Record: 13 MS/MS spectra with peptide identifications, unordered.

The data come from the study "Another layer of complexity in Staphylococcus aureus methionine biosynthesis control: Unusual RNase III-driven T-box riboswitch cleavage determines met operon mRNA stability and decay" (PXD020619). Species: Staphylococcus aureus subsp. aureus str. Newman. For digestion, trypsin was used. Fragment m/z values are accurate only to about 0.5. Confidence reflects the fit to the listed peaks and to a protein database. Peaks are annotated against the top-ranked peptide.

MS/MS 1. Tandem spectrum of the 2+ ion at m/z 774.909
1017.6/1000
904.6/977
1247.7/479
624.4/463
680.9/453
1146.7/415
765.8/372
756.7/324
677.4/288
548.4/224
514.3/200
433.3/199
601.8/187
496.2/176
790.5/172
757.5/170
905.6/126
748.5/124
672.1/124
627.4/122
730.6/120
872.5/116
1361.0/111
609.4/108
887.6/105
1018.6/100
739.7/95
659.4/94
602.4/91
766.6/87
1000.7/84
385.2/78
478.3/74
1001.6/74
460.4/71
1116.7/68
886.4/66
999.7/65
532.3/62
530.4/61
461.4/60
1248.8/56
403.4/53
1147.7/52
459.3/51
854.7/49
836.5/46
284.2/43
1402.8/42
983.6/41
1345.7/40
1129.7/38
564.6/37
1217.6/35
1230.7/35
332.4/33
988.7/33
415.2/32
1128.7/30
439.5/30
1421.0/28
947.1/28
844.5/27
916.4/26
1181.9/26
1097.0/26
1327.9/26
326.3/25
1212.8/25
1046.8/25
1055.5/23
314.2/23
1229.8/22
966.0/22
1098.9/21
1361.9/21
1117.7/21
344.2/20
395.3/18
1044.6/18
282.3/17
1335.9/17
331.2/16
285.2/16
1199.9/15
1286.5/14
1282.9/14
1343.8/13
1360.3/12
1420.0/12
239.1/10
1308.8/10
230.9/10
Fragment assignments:
m/z 332.4: y3 +KGK
m/z 433.3: y4 +T
m/z 548.4: y5 +D
m/z 677.4: y6 +E
m/z 790.5: y7 +I
m/z 904.6: y8 +N
m/z 1017.6: y9 +I
m/z 1146.7: y10 +E
m/z 1247.7: y11 +T
m/z 624.4: y11 2+
m/z 1361.0: y12 +L
m/z 680.9: y12 2+
m/z 403.4: b4
m/z 532.3: b5 +E
m/z 872.5: b8 +INI
m/z 1001.6: b9 +E
m/z 1116.7: b10 +D
m/z 1217.6: b11 +T
m/z 1345.7: b12 +K
m/z 1402.8: b13 +G
m/z 314.2: y3-H2O
m/z 530.4: y5-H2O
m/z 659.4: y6-H2O
m/z 887.6: y8-NH3
m/z 999.7: y9-H2O
m/z 1000.7: y9-NH3
m/z 1128.7: y10-H2O
m/z 1129.7: y10-NH3
m/z 1229.8: y11-H2O
m/z 1230.7: y11-NH3
m/z 1343.8: y12-NH3
m/z 672.1: y12-H2O 2+
m/z 284.2: b3-H2O
m/z 385.2: b4-H2O
m/z 514.3: b5-H2O
m/z 627.4: b6-H2O
m/z 983.6: b9-H2O
m/z 765.8: parent-H2O 2+
m/z 905.6: y8 13C
m/z 1018.6: y9 13C
m/z 1117.7: b10 13C
m/z 1147.7: y10 13C
m/z 1248.8: y11 13C
m/z 1361.9: y12 13C
Possible identities:
- STLTEINIEDTKGK [0.99]
Bonds covered: 12 of 13

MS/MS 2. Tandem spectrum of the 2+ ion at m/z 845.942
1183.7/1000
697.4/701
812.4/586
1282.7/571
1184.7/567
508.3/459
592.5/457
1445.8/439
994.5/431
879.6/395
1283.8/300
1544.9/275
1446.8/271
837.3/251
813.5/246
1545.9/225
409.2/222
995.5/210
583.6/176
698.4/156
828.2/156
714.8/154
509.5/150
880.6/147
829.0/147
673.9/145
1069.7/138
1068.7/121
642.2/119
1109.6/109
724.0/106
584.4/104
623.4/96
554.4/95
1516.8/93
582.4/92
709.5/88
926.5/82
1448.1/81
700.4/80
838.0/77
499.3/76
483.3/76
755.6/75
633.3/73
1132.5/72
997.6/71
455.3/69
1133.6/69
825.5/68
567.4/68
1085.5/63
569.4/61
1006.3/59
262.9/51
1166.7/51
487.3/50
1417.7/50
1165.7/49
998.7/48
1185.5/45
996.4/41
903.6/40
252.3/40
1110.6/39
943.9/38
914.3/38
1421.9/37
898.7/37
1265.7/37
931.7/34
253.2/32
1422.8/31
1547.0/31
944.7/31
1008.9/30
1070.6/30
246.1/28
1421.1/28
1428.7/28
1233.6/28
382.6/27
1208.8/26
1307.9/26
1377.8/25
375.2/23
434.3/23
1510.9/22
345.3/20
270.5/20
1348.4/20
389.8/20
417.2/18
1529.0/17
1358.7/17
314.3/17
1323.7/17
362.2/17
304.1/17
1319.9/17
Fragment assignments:
m/z 246.1: y2 +VK
m/z 409.2: y3 +Y
m/z 508.3: y4 +V
m/z 623.4: y5 +D
m/z 879.6: y8 +NAA
m/z 994.5: y9 +D
m/z 1109.6: y10 +D
m/z 483.3: b4
m/z 582.4: b5 +V
m/z 697.4: b6 +D
m/z 812.4: b7 +D
m/z 926.5: b8 +N
m/z 997.6: b9 +A
m/z 1068.7: b10 +A
m/z 1183.7: b11 +D
m/z 592.5: b11 2+
m/z 1282.7: b12 +V
m/z 1445.8: b13 +Y
m/z 1544.9: b14 +V
m/z 252.3: b2-H2O
m/z 1165.7: b11-H2O
m/z 1166.7: b11-NH3
m/z 1265.7: b12-NH3
m/z 1428.7: b13-NH3
m/z 554.4: a5
m/z 1516.8: a14
m/z 509.5: y4 13C
m/z 698.4: b6 13C
m/z 813.5: b7 13C
m/z 880.6: y8 13C
m/z 995.5: y9 13C
m/z 998.7: b9 13C
m/z 1110.6: y10 13C
m/z 1184.7: b11 13C
m/z 1283.8: b12 13C
m/z 1446.8: b13 13C
m/z 1545.9: b14 13C
Possible identities:
- LRNVVDDNAADVYVK [0.99]
Bonds covered: 11 of 14

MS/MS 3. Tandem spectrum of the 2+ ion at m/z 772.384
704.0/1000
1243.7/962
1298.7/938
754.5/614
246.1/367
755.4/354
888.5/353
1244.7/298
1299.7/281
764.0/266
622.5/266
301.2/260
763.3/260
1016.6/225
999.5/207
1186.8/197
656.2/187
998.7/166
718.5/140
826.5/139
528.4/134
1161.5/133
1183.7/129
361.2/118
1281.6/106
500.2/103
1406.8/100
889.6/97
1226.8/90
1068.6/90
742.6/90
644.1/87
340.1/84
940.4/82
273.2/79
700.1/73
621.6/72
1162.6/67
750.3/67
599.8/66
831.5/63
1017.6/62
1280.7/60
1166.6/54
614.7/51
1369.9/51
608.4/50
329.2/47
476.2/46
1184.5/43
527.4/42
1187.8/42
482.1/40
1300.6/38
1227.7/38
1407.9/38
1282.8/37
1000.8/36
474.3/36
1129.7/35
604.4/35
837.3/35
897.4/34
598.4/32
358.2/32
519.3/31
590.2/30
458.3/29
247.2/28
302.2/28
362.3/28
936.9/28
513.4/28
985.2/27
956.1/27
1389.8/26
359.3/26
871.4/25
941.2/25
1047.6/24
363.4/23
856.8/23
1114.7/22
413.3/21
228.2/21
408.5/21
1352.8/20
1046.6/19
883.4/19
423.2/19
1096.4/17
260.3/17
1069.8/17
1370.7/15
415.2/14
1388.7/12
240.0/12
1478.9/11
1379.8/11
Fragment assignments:
m/z 246.1: y2 +AR
m/z 361.2: y3 +D
m/z 476.2: y4 +D
m/z 604.4: y5 +K
m/z 718.5: y6 +N
m/z 831.5: y7 +L
m/z 888.5: y8 +G
m/z 1016.6: y9 +Q
m/z 1129.7: y10 +L
m/z 1186.8: y11 +G
m/z 1243.7: y12 +G
m/z 622.5: y12 2+
m/z 1406.8: y13 +Y
m/z 704.0: y13 2+
m/z 301.2: b2 +HY
m/z 358.2: b3 +G
m/z 415.2: b4 +G
m/z 528.4: b5 +L
m/z 826.5: b8 +QGL
m/z 1068.6: b10 +NK
m/z 1183.7: b11 +D
m/z 1298.7: b12 +D
m/z 1369.9: b13 +A
m/z 228.2: y2-H2O
m/z 458.3: y4-H2O
m/z 871.4: y8-NH3
m/z 998.7: y9-H2O
m/z 999.5: y9-NH3
m/z 1388.7: y13-H2O
m/z 1389.8: y13-NH3
m/z 340.1: b3-H2O
m/z 1166.6: b11-NH3
m/z 1280.7: b12-H2O
m/z 1281.6: b12-NH3
m/z 1352.8: b13-NH3
m/z 273.2: a2
m/z 500.2: a5
m/z 763.3: parent-H2O 2+
m/z 362.3: y3 13C
m/z 889.6: y8 13C
m/z 1017.6: y9 13C
m/z 1069.8: b10 13C
m/z 1184.5: b11 13C
m/z 1187.8: y11 13C
m/z 1244.7: y12 13C
m/z 1299.7: b12 13C
m/z 1370.7: b13 13C
m/z 1407.9: y13 13C
Possible identities:
- HYGGLQGLNKDDAR [0.99]
Bonds covered: 13 of 13

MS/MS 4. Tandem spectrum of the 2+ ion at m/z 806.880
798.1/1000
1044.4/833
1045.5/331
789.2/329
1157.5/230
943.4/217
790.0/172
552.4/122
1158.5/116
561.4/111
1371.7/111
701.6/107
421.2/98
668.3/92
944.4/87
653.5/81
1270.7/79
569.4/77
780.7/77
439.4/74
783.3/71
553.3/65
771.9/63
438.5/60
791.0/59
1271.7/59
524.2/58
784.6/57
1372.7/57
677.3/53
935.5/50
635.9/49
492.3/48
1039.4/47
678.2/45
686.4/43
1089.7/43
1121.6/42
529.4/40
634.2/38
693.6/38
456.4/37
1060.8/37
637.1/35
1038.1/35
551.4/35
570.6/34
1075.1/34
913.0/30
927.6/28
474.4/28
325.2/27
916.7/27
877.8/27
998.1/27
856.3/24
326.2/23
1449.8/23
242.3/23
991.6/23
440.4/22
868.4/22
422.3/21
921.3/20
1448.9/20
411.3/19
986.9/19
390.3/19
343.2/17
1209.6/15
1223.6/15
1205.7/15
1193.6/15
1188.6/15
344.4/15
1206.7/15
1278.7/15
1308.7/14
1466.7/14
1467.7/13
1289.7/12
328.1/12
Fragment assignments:
m/z 390.3: y3 +NEK
m/z 553.3: y4 +Y
m/z 668.3: y5 +D
m/z 783.3: y6 +D
m/z 943.4: y7 +C(cam)
m/z 1044.4: y8 +T
m/z 1157.5: y9 +I
m/z 1270.7: y10 +L
m/z 635.9: y10 2+
m/z 1371.7: y11 +T
m/z 686.4: y11 2+
m/z 242.3: b2 +QL
m/z 343.2: b3 +T
m/z 456.4: b4 +L
m/z 569.4: b5 +I
m/z 1223.6: b10
m/z 325.2: b3-H2O
m/z 439.4: b4-NH3
m/z 551.4: b5-H2O
m/z 552.4: b5-NH3
m/z 653.5: b6-NH3
m/z 927.6: b8-H2O
m/z 1449.8: b12-NH3
m/z 798.1: parent-H2O 2+
m/z 440.4: b4-NH3 13C
m/z 570.6: b5 13C
m/z 944.4: y7 13C
m/z 1045.5: y8 13C
m/z 1158.5: y9 13C
m/z 1271.7: y10 13C
m/z 1372.7: y11 13C
Possible identities:
- QLTLITC(cam)DDYNEK [0.99]
Bonds covered: 9 of 12

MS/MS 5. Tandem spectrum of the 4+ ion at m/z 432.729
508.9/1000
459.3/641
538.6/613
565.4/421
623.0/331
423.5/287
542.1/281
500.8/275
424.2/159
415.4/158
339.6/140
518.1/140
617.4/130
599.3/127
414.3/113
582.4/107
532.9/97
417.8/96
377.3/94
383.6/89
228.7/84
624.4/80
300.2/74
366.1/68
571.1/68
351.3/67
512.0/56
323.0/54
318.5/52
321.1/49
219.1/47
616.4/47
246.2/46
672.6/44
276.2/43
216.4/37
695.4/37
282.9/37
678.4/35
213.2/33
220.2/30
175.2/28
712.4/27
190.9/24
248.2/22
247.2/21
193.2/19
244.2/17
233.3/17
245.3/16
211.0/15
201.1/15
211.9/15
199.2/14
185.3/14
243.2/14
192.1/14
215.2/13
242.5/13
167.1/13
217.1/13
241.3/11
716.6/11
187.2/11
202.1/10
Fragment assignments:
m/z 175.2: y1 +R
m/z 246.2: y2 +A
m/z 459.3: y7 2+
m/z 508.9: y8 2+ +V
m/z 339.6: y8 3+
m/z 565.4: y9 2+ +I
m/z 377.3: y9 3+
m/z 623.0: y10 2+ +D
m/z 672.6: y11 2+ +V
m/z 538.6: y13 3+ +NR
m/z 712.4: b6
m/z 542.1: b9 2+ +VDR
m/z 414.3: y3-H2O
m/z 582.4: b5-NH3
m/z 695.4: b6-NH3
m/z 532.9: b9-H2O 2+ or y13-H2O 3+
m/z 599.3: b5 or b10 2+
Possible identities:
- NNRVDIVDRDVWAR [0.99]
Bonds covered: 9 of 13

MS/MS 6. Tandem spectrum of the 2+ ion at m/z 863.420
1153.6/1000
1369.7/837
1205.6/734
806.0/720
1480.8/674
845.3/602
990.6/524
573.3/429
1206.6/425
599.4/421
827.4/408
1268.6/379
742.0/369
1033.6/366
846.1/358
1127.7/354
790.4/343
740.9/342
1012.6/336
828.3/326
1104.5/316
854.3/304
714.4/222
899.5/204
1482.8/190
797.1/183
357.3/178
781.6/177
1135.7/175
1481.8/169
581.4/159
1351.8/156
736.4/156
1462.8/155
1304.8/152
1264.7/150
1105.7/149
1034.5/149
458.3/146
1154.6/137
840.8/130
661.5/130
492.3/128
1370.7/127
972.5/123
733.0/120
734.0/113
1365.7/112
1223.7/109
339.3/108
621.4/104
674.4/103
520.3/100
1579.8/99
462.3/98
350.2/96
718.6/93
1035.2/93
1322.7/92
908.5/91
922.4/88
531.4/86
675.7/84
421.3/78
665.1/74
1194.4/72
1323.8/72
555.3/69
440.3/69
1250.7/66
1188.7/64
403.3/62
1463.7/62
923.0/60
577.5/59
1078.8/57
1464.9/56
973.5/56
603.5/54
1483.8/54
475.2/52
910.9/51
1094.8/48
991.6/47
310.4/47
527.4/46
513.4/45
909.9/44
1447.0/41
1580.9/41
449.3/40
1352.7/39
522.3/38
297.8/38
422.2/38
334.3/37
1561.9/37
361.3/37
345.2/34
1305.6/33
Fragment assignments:
m/z 361.3: y3 +DVK
m/z 462.3: y4 +T
m/z 599.4: y5 +H
m/z 714.4: y6 +D
m/z 827.4: y7 +L
m/z 990.6: y8 +Y
m/z 1153.6: y9 +Y
m/z 577.5: y9 2+
m/z 1268.6: y10 +D
m/z 1369.7: y11 +T
m/z 1482.8: y12 +I
m/z 742.0: y12 2+
m/z 806.0: y13 2+ +K
m/z 357.3: b3 +DKI
m/z 458.3: b4 +T
m/z 573.3: b5 +D
m/z 736.4: b6 +Y
m/z 899.5: b7 +Y
m/z 1012.6: b8 +L
m/z 1127.7: b9 +D
m/z 1264.7: b10 +H
m/z 1365.7: b11 +T
m/z 1480.8: b12 +D
m/z 740.9: b12 2+
m/z 1579.8: b13 +V
m/z 790.4: b13 2+
m/z 581.4: y5-H2O
m/z 972.5: y8-H2O
m/z 1135.7: y9-H2O
m/z 1250.7: y10-H2O
m/z 797.1: y13-H2O 2+
m/z 339.3: b3-H2O
m/z 440.3: b4-H2O
m/z 555.3: b5-H2O
m/z 1561.9: b13-H2O
m/z 854.3: parent-H2O 2+
m/z 991.6: y8 13C
m/z 1154.6: y9 13C
m/z 1370.7: y11 13C
m/z 1481.8: b12 13C
m/z 1483.8: y12 13C
m/z 1580.9: b13 13C
Possible identities:
- DKITDYYLDHTDVK [0.99]
Bonds covered: 13 of 13

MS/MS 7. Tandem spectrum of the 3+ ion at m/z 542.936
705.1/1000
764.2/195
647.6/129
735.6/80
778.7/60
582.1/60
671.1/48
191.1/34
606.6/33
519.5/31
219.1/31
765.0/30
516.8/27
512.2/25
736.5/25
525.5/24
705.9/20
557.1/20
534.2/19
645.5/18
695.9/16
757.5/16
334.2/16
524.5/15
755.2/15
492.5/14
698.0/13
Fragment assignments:
m/z 582.1: y10 2+
m/z 647.6: y11 2+ +M
m/z 705.1: y12 2+ +D
m/z 778.7: y13 2+ +F
m/z 219.1: b2 +AF
m/z 191.1: a2
Possible identities:
- AFDMDVLYTGPNRK [0.90]
Bonds covered: 4 of 13

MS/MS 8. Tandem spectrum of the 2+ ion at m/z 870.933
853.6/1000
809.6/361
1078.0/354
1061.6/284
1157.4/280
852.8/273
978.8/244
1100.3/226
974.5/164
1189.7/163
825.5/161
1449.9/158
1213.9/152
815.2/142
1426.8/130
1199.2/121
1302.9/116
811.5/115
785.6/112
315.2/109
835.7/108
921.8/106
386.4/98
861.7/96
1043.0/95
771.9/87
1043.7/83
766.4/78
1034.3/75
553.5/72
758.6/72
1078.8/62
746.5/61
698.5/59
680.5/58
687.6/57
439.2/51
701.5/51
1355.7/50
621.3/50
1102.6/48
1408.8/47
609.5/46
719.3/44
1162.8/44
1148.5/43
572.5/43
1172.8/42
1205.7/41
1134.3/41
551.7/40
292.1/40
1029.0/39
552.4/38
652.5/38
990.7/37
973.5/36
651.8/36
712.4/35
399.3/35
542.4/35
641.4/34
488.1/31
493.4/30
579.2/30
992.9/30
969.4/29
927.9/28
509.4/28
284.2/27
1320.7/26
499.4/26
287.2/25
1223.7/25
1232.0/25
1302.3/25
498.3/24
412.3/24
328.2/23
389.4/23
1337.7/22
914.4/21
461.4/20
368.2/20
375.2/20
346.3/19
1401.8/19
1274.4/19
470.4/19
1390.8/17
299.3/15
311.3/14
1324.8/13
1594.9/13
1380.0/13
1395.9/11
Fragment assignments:
m/z 315.2: y3 +PAK
m/z 386.4: y4 +A
m/z 572.5: y6 +SV
m/z 974.5: y9 +TWD
m/z 1061.6: y10 +S
m/z 1189.7: y11 +Q
m/z 1302.9: y12 +L
m/z 1449.9: y13 +F
m/z 439.2: b3 +YQF
m/z 552.4: b4 +L
m/z 680.5: b5 +Q
m/z 1355.7: b11
m/z 1426.8: b12 +A
m/z 1594.9: b14 +PA
m/z 368.2: y4-H2O
m/z 1337.7: b11-H2O
m/z 1408.8: b12-H2O
m/z 652.5: a5
Possible identities:
- YQFLQSTWDSVAPAK [0.99]
Bonds covered: 9 of 14

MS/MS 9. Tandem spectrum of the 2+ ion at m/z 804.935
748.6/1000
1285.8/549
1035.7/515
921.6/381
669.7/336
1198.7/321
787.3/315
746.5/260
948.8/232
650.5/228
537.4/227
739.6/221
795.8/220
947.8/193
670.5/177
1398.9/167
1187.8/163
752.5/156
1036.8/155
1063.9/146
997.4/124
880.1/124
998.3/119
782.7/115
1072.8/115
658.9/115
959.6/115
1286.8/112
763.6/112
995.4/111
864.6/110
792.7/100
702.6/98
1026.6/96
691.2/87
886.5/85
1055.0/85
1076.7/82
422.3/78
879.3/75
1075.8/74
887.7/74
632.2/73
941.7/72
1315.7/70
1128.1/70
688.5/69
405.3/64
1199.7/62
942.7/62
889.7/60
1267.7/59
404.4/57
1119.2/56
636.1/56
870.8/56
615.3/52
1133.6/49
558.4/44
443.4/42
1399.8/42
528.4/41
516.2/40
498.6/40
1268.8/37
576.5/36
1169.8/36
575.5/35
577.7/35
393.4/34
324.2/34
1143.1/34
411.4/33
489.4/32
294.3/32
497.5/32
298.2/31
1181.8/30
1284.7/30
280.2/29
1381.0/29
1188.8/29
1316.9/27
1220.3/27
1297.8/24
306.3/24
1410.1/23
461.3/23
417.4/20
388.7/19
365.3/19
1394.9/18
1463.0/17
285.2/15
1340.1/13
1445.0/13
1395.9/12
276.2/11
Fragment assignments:
m/z 294.3: y2 +FK
m/z 422.3: y3 +Q
m/z 537.4: y4 +D
m/z 650.5: y5 +I
m/z 763.6: y6 +I
m/z 864.6: y7 +T
m/z 921.6: y8 +G
m/z 1035.7: y9 +N
m/z 1198.7: y10 +Y
m/z 1285.8: y11 +S
m/z 1398.9: y12 +L
m/z 748.6: y13 2+ +P
m/z 411.4: b4
m/z 688.5: b6 +YN
m/z 959.6: b9 +GTI
m/z 1072.8: b10 +I
m/z 1187.8: b11 +D
m/z 404.4: y3-H2O
m/z 405.3: y3-NH3
m/z 746.5: y6-NH3
m/z 1181.8: y10-NH3
m/z 1267.7: y11-H2O
m/z 691.2: y12-H2O 2+
m/z 739.6: y13-H2O 2+
m/z 306.3: b3-H2O
m/z 393.4: b4-H2O
m/z 670.5: b6-H2O
m/z 941.7: b9-H2O
m/z 1169.8: b11-H2O
m/z 1297.8: b12-H2O
m/z 1036.8: y9 13C
m/z 1188.8: b11 13C
m/z 1199.7: y10 13C
m/z 1286.8: y11 13C
m/z 1399.8: y12 13C
Possible identities:
- LPLSYNGTIIDQFK [0.99]
Bonds covered: 12 of 13

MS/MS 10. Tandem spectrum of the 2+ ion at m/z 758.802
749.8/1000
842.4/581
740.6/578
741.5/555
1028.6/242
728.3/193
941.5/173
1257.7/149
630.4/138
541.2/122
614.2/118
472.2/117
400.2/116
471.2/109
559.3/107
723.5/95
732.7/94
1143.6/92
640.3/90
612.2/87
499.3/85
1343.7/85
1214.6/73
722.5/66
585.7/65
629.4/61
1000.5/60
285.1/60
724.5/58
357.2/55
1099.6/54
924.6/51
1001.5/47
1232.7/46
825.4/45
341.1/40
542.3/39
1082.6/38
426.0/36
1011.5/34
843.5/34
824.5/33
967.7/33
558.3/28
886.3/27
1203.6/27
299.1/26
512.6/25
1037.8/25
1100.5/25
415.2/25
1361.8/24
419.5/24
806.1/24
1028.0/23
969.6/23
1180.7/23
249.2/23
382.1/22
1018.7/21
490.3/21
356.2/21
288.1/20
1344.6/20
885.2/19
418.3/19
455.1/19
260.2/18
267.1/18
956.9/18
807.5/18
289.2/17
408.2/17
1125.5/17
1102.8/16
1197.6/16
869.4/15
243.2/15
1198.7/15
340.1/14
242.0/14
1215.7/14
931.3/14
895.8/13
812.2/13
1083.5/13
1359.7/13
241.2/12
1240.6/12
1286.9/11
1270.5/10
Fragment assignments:
m/z 285.1: y2 +EH
m/z 400.2: y3 +D
m/z 499.3: y4 +V
m/z 614.2: y5 +D
m/z 728.3: y6 +N
m/z 842.4: y7 +N
m/z 941.5: y8 +V
m/z 1028.6: y9 +S
m/z 1143.6: y10 +D
m/z 1257.7: y11 +N
m/z 629.4: y11 2+
m/z 1232.7: b11
m/z 382.1: y3-H2O
m/z 824.5: y7-H2O
m/z 825.4: y7-NH3
m/z 1011.5: y9-NH3
m/z 356.2: b3-H2O
m/z 357.2: b3-NH3
m/z 471.2: b4-H2O
m/z 472.2: b4-NH3
m/z 558.3: b5-H2O
m/z 559.3: b5-NH3
m/z 886.3: b8-NH3
m/z 1000.5: b9-H2O
m/z 1099.6: b10-H2O
m/z 1214.6: b11-H2O
m/z 1343.7: b12-H2O
m/z 749.8: parent-H2O 2+
m/z 843.5: y7 13C
m/z 1215.7: b11-H2O 13C
Possible identities:
- QMNDSVNNDVDEH [0.99]
Bonds covered: 10 of 12

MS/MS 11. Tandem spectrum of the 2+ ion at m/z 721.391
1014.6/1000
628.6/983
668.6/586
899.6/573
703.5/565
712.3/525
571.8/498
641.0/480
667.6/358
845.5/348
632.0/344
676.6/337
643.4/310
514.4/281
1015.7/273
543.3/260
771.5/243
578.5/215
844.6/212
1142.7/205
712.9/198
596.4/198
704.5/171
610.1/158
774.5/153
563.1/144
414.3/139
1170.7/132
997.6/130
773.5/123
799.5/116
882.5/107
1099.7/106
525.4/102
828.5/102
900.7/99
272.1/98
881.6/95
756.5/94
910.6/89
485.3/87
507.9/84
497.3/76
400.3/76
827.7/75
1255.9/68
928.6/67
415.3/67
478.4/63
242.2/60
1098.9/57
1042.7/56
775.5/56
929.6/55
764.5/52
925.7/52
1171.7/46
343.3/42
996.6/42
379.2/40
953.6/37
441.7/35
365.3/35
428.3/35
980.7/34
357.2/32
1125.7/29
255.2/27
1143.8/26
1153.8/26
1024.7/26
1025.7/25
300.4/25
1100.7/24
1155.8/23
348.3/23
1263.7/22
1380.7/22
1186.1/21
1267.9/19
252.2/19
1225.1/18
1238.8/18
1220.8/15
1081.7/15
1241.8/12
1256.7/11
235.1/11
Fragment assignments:
m/z 343.3: y3 +APR
m/z 514.4: y5 +NG
m/z 643.4: y6 +E
m/z 771.5: y7 +K
m/z 899.6: y8 +Q
m/z 1014.6: y9 +D
m/z 507.9: y9 2+
m/z 1142.7: y10 +K
m/z 571.8: y10 2+
m/z 1255.9: y11 +L
m/z 628.6: y11 2+
m/z 300.4: b3 +SVL
m/z 428.3: b4 +K
m/z 543.3: b5 +D
m/z 799.5: b7 +QK
m/z 928.6: b8 +E
m/z 1042.7: b9 +N
m/z 1099.7: b10 +G
m/z 1170.7: b11 +A
m/z 255.2: y2-NH3
m/z 497.3: y5-NH3
m/z 881.6: y8-H2O
m/z 882.5: y8-NH3
m/z 996.6: y9-H2O
m/z 997.6: y9-NH3
m/z 1125.7: y10-NH3
m/z 563.1: y10-H2O 2+
m/z 1238.8: y11-NH3
m/z 525.4: b5-H2O
m/z 910.6: b8-H2O
m/z 1024.7: b9-H2O
m/z 1081.7: b10-H2O
m/z 1153.8: b11-NH3
m/z 712.3: parent-H2O 2+
m/z 900.7: y8 13C
m/z 1015.7: y9 13C
m/z 1100.7: b10 13C
m/z 1143.8: y10 13C
m/z 1171.7: b11 13C
m/z 1256.7: y11 13C
Possible identities:
- SVLKDQKENGAPR [0.99]
Bonds covered: 10 of 12

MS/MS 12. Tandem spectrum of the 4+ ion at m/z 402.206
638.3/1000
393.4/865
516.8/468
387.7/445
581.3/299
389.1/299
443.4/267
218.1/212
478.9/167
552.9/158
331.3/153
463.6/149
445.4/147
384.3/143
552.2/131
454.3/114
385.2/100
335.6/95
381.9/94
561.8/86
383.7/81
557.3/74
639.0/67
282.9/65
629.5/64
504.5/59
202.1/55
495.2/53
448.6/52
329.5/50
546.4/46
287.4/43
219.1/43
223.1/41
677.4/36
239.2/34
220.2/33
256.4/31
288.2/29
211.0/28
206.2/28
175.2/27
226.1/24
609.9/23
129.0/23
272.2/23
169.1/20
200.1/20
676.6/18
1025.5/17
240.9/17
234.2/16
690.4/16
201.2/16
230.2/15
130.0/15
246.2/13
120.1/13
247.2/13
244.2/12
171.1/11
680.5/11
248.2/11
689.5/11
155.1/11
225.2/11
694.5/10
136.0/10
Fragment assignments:
m/z 218.1: y2 +AK
m/z 331.3: y3 +I
m/z 445.4: y4 +N
m/z 443.4: b7 2+
m/z 516.8: b8 2+ +F
m/z 581.3: b9 2+ +E
m/z 638.3: b10 2+ +N
m/z 463.6: b11 3+ +I
m/z 129.0: y1-H2O
m/z 557.3: y5-NH3
m/z 629.5: b10-H2O 2+
m/z 561.8: y9-NH3 2+ or y9-H2O 2+
Possible identities:
- HLDTDRFFENIAK [0.99]
Bonds covered: 5 of 12

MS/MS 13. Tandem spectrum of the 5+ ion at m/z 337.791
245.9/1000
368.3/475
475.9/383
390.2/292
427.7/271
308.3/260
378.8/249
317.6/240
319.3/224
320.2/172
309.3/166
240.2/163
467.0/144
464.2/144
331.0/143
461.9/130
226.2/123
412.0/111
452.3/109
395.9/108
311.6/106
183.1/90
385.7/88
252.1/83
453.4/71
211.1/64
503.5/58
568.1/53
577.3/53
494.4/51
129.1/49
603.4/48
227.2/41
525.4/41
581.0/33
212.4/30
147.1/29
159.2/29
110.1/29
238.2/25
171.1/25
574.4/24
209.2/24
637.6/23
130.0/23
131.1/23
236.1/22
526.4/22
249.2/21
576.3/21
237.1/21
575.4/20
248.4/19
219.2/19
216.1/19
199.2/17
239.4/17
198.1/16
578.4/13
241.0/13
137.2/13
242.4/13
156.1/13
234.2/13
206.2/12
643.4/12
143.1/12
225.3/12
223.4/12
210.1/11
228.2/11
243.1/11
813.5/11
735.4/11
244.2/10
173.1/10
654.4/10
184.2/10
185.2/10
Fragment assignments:
m/z 147.1: y1 +K
m/z 525.4: y4 +IQH
m/z 368.3: y6 2+ +PL
m/z 494.4: y8 2+ +DH
m/z 568.1: y9 2+ +F
m/z 452.3: b4
m/z 475.9: b8 2+
m/z 317.6: b8 3+
m/z 581.0: b10 2+ +PL
m/z 637.6: b11 2+ +I
m/z 129.1: y1-H2O
m/z 467.0: b8-H2O 2+
m/z 412.0: y3 or y10 3+
m/z 110.1: imm H
Possible identities:
- SKVHVFDHPLIQHK [0.99]
Bonds covered: 7 of 13